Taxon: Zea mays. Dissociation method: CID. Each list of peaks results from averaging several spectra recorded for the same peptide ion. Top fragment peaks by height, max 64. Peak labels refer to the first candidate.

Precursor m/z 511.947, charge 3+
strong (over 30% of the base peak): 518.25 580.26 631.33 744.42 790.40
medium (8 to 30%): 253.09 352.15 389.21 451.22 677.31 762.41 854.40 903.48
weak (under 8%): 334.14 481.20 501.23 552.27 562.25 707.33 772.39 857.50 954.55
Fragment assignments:
  389.21 y3 +VDR
  518.25 y4 +E
  631.33 y5 +L
  744.42 y6 +L
  857.50 y7 +I
  954.55 y8 +P
  253.09 b2 +HD
  352.15 b3 +V
  451.22 b4 +V
  580.26 b5 +E
  677.31 b6 +P
  790.40 b7 +I
  903.48 b8 +L
  334.14 b3-18
  562.25 b5-18
  772.39 b7-18
  552.27 a5
  762.41 a7
Top hit: HDVVEPILLEVDR
How sure: near certain
Next best: none
Mods: none; Calculated mass: 1532.8199 Da; Share of listed intensity explained: 94%; Backbone bonds with an ion: 9 of 12; Order taken from the database: H1-D2, V11-R13